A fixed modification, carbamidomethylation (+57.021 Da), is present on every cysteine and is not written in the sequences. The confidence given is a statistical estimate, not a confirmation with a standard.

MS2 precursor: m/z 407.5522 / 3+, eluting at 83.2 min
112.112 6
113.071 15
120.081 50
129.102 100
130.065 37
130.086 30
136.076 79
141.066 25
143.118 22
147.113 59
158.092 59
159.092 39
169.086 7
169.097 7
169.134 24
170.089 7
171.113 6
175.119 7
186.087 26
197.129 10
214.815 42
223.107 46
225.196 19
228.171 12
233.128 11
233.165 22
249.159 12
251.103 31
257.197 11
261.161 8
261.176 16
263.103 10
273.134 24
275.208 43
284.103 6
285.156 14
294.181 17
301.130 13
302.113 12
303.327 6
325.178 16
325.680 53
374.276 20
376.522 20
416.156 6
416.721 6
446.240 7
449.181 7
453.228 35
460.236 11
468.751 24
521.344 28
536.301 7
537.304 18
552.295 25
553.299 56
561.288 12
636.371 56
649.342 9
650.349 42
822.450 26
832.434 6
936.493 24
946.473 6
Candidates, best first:
  NAVNWDFVKK [99%]
Mass error: -0.2 ppm
Share of listed intensity explained: 43%
Cleavages seen: 8 of 9
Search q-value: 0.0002
Protein: Periplasmic nitrate reductase (napA, B9L8L4)
Position in protein: 282-291
Observed mass: 1219.635 Da
Assigned peaks: 120.081 F immonium | 129.102 y1-H2O+ | 130.086 y1-NH3+ | 147.113 y1+ | 158.092 a2+ | 159.092 W immonium | 186.087 b2+ | 257.197 y2-H2O+ | 261.176 y4++ | 275.208 y2+ | 285.156 b3+ | 374.276 y3+ | 416.156 NWD internal | 449.181 WDF internal | 460.236 y7-NH3++ | 468.751 y7++ | 521.344 y4+ | 636.371 y5+ | 822.450 y6+ | 936.493 y7+

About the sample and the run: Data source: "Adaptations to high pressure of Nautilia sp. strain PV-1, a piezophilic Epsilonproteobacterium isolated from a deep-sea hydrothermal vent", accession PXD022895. Biological source: Nautilia sp. PV-1. The sample: strain: PV-1; material: cells; genome: NZ_CP026530. Enzyme: trypsin. The instrument was Q Exactive HF.